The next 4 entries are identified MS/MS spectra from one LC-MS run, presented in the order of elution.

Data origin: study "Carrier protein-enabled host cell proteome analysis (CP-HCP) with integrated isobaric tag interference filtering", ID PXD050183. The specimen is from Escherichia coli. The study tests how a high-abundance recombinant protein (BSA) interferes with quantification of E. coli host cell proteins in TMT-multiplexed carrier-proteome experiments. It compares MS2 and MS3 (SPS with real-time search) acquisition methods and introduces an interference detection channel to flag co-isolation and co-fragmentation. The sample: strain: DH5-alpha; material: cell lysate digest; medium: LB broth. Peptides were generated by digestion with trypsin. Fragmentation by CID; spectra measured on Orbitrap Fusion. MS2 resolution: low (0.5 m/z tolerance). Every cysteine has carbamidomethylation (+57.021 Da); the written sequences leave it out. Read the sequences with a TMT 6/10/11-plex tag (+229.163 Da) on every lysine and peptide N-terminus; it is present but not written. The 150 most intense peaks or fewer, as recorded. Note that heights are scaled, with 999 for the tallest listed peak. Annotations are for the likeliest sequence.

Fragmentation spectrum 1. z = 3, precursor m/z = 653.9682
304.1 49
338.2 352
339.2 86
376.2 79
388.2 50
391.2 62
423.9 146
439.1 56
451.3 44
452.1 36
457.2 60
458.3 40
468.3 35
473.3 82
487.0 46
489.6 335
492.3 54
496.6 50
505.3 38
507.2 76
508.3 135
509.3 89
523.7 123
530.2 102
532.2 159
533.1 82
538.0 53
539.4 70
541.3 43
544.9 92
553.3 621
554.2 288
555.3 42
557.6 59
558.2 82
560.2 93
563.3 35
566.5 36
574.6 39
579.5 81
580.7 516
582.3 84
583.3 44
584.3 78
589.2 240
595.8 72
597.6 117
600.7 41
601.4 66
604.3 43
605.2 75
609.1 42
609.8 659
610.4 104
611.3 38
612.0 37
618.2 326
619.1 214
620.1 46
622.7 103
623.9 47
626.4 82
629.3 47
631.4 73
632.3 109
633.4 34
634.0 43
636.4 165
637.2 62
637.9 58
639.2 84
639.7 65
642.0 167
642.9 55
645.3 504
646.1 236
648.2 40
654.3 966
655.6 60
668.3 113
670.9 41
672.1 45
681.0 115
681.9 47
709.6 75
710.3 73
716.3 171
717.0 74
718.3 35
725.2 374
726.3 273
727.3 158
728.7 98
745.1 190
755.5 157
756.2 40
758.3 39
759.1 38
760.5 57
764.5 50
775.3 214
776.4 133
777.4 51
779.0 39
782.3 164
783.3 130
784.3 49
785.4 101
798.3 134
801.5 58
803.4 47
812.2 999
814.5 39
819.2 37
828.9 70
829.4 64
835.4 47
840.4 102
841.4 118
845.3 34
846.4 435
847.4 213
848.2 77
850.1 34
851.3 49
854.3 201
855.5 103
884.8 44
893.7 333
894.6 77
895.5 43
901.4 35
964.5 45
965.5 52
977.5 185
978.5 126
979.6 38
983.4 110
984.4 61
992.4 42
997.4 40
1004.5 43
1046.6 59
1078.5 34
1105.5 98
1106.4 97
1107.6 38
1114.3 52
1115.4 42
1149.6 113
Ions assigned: 338.2 -> y2, 451.3 -> y3, 508.3 -> y4, 668.3 -> y5, 725.2 -> y6, 854.3 -> y7, 983.4 -> y8, 558.2 -> y9^2, 605.2 -> b3, 775.3 -> b5, 846.4 -> b6, 977.5 -> b7, 489.6 -> b7^2, 618.2 -> b9^2, 755.5 -> b12^2, 812.2 -> b13^2, 893.7 -> b14^2, 776.4 -> b5+i, 847.4 -> b6+i, 855.5 -> y7+i, 978.5 -> b7+i, 984.4 -> y8+i
Hits:
1. DEMGLAMEEGCGIYR 90%
Share of listed intensity explained: 29%

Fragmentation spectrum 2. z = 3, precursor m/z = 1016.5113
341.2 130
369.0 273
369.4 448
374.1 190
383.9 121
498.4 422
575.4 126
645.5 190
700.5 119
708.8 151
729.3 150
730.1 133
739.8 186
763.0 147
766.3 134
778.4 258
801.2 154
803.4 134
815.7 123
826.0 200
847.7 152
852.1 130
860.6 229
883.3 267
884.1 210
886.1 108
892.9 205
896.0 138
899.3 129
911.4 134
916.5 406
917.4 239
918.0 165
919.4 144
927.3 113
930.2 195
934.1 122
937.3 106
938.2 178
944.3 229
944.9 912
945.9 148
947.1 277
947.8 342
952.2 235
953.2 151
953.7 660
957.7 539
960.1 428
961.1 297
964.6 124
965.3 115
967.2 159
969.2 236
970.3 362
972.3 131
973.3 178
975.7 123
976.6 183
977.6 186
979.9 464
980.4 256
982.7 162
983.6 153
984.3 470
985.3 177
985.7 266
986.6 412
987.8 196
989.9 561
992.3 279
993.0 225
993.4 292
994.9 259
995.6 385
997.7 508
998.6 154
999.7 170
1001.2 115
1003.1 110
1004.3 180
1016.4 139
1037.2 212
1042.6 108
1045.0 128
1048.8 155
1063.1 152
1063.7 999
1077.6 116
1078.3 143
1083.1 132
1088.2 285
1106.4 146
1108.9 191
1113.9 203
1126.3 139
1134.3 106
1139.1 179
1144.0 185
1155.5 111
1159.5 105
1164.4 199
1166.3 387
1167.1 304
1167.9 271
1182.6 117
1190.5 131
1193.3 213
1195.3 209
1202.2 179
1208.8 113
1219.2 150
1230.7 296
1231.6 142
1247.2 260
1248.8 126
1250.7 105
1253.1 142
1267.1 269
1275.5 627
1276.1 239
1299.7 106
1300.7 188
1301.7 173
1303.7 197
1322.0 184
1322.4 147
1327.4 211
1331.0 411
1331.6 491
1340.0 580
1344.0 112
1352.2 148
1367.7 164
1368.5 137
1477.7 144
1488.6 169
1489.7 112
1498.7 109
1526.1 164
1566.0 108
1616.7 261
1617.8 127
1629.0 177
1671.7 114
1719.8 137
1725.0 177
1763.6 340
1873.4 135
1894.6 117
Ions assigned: 369.4 -> y3, 498.4 -> y4, 1155.5 -> y11, 944.9 -> y18^2, 993.0 -> y19^2, 1202.2 -> y23^2, 645.5 -> b4, 916.5 -> b7, 1063.7 -> b8, 947.1 -> b16^2, 1083.1 -> b19^2, 1219.2 -> b22^2, 1275.5 -> b23^2, 1340.0 -> b24^2, 1230.7 -> b10-NH3, 917.4 -> b7+i, 1231.6 -> b10-NH3+i
Hits:
1. NSTLSALM(ox)PSETSSQISNATNGIEPPR 90%
Share of listed intensity explained: 19%

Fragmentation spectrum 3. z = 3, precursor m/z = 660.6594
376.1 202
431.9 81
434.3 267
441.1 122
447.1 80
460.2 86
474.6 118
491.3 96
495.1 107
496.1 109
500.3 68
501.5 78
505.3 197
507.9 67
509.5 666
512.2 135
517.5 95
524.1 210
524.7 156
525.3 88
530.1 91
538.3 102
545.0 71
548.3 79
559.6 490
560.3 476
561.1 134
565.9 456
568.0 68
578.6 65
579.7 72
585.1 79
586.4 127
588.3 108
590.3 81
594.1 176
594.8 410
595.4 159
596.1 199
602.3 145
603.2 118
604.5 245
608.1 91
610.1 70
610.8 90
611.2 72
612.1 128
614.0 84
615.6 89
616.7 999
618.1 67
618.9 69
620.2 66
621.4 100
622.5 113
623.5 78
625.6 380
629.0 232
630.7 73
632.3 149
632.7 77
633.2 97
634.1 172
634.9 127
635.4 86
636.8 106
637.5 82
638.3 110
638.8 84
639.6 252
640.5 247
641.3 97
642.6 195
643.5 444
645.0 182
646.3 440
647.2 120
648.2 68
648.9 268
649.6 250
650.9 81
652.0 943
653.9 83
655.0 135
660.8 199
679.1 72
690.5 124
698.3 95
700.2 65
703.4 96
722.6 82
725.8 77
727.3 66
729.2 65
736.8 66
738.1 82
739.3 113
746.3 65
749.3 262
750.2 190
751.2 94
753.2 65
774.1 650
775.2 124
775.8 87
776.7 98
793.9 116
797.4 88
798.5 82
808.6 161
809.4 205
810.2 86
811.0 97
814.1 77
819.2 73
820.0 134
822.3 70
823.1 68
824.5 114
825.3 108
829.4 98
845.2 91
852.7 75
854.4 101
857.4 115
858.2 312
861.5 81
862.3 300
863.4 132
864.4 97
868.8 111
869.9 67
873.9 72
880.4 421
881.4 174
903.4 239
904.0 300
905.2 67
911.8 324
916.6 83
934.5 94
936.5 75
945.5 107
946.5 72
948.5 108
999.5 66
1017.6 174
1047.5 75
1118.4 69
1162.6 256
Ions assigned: 434.3 -> y3, 505.3 -> y4, 749.3 -> y6, 862.3 -> y7, 431.9 -> y7^2, 948.5 -> b6, 1047.5 -> b7, 1118.4 -> b8, 559.6 -> b8^2, 616.7 -> b9^2, 774.1 -> b12^2, 903.4 -> b14^2, 863.4 -> y7+i
Hits:
1. NVNMMEVAIDEACVR 90%
Share of listed intensity explained: 17%

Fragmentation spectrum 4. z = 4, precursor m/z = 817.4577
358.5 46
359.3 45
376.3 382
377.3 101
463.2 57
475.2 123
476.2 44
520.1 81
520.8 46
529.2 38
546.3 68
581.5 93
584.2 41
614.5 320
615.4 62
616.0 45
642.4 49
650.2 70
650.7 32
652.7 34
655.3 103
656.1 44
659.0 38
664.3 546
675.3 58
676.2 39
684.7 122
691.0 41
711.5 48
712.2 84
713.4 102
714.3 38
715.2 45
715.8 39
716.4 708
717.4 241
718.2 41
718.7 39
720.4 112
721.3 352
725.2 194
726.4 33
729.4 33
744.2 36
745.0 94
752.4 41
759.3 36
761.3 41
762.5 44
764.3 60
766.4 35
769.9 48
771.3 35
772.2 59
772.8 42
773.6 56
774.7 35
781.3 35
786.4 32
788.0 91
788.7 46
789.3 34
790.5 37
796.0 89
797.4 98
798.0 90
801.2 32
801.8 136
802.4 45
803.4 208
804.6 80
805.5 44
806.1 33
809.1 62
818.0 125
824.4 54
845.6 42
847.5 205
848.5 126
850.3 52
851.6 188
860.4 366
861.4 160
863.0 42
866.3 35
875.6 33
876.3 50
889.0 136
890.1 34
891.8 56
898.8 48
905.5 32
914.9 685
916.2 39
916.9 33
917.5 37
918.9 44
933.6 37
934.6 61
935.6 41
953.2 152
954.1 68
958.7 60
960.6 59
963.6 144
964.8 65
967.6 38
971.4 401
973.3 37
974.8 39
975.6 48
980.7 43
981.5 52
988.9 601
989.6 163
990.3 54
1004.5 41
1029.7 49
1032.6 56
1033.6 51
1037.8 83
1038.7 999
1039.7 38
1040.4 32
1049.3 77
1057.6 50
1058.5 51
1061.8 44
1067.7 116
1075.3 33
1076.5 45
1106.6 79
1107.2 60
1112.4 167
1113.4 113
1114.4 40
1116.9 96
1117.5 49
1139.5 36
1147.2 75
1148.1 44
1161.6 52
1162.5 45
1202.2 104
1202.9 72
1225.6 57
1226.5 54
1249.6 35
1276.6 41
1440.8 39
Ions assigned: 376.3 -> y1, 716.4 -> y5, 847.5 -> y6, 960.6 -> y7, 914.9 -> y15^2, 971.4 -> y16^2, 584.2 -> b4, 713.4 -> b5, 860.4 -> b6, 614.5 -> b10^2, 797.4 -> b14^2, 377.3 -> y1+i, 714.3 -> b5+i, 717.4 -> y5+i, 848.5 -> y6+i, 861.4 -> b6+i
Hits:
1. GEPAEFPVNGVIPGWIEALTLMPVGSK 99%
Share of listed intensity explained: 28%